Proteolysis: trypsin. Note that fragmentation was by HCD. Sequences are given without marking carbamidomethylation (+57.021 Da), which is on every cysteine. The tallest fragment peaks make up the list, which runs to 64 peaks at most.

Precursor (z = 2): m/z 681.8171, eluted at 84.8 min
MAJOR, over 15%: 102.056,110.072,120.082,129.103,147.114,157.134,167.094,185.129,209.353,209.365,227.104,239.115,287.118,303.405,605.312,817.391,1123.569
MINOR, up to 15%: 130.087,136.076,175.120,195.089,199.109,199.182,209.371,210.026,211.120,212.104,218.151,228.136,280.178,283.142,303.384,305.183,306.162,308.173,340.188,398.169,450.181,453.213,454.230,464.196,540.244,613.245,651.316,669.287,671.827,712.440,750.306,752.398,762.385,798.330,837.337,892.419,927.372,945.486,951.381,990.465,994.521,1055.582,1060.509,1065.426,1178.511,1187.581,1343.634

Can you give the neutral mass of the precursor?
In daltons, 1361.620, from (m/z − 1.00728) × 2.

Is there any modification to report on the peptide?
None to report.

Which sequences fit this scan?
ALLNNSHYYHM, almost certain, 99%

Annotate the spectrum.
110.072: Imm-H
157.134: a2
185.129: b2
287.118: y2
1065.426: y8
136.076: Imm-Y
951.381: y7
1178.511: y9
750.306: y5
613.245: y4
837.337: y6
450.181: y3
464.196: internal HYY

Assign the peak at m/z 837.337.
The annotation at m/z 837.337 is y6, which stands for the last 6 residues (SHYYHM), charge 1+.